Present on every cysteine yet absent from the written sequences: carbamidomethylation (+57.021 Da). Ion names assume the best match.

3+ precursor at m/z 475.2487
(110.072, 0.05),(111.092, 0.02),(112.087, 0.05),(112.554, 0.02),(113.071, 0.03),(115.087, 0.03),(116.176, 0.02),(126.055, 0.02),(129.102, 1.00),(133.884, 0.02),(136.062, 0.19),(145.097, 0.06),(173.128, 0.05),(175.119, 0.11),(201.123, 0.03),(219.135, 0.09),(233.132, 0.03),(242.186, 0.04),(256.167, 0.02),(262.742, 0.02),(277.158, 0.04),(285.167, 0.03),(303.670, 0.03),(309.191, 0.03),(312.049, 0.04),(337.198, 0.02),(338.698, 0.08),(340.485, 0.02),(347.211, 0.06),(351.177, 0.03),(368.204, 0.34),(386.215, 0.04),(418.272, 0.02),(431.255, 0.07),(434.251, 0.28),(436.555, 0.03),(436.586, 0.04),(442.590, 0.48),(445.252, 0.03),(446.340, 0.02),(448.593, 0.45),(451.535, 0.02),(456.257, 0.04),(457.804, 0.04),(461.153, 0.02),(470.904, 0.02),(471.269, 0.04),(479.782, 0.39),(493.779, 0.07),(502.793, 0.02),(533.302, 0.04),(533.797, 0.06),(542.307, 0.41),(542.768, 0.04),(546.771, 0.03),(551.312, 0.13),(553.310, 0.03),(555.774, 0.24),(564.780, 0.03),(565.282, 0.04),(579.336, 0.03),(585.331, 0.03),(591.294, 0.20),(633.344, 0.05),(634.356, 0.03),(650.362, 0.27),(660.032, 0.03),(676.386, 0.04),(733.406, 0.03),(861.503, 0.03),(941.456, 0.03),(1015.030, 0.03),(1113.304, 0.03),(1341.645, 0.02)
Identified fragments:
| m/z | ion |
|---|---|
| 175.119 | y1 |
| 347.211 | y6++ |
| 861.503 | y8 |
| 431.255 | y8++ |
| 479.782 | y9++ |
| 285.167 | b3 |
| 579.336 | y5-NH3 |
| 676.386 | y6-NH3 |
| 338.698 | y6-NH3++ |
| 471.269 | y9-NH3++ |
| 585.331 | y12-H3PO4++ |
| 368.204 | b4-H3PO4 |
| 233.132 | b5-H3PO4++ |
| 633.344 | b7-H3PO4 |
| 442.590 | prec-H3PO4+++ |
| 112.087 | Imm-R-NH3 |
| 634.356 | b7-H3PO4 isotope |
Peptide candidates:
1) RGAT[Phospho]PPAPPRAPR - 99%
Mods: phosphorylation on T4
Molecular formula: C58H99N22O18P
Error: -0.2 ppm
Backbone bonds with an ion: 5 of 12
Residues the ladder does not order: R1-A3, P6-A7, P8-P12

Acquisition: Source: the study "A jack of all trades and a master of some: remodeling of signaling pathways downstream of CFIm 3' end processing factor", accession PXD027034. Sample from Homo sapiens. Conditions of this sample: material: cultured cells (cell line). Instrument of acquisition: Q Exactive HF.